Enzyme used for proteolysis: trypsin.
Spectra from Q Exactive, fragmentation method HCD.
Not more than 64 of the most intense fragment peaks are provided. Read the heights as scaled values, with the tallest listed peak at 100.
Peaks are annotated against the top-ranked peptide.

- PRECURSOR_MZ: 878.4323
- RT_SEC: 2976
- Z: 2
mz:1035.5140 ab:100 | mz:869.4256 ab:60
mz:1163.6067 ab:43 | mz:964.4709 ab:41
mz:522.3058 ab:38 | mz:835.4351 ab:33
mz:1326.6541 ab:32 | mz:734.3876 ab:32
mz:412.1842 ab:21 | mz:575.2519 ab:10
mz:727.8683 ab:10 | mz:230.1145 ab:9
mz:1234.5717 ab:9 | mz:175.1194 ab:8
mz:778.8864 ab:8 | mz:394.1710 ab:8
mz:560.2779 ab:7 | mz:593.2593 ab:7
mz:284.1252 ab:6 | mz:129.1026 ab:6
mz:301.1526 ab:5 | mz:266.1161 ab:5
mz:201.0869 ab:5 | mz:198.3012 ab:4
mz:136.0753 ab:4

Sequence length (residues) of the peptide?
The peptide has 15 residues.

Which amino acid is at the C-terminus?
The residue is arginine (R).

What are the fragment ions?
1035.51 = y9; 869.43 = prec-H2O++; 1163.61 = y10; 964.47 = y8; 522.31 = y4; 835.44 = y7; 1326.65 = y11; 734.39 = y6; 412.18 = b4-H2O; 575.25 = b5-H2O; 727.87 = y12++; 230.11 = TQ internal; 1234.57 = b11; 175.12 = y1; 560.28 = b10++; 593.26 = b5; 284.13 = b3-H2O; 301.15 = ATQ internal; 201.09 = b2; 136.08 = imm Y

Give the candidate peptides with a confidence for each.
EATQYKAETPDFSIR
How sure: very high, 99%

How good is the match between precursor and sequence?
Taking 878.4310 as the calculated m/z, the error equals +1.4 ppm.

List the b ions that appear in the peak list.
b2, b5, b10 and b11.

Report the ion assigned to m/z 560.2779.
The ion observed at m/z 560.2779 is b10++. It represents the first 10 residues (EATQYKAETP), charge 2+.

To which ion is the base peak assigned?
Ion y9 is the peak at m/z 1035.5140: the last 9 residues (AETPDFSIR), charge 1+.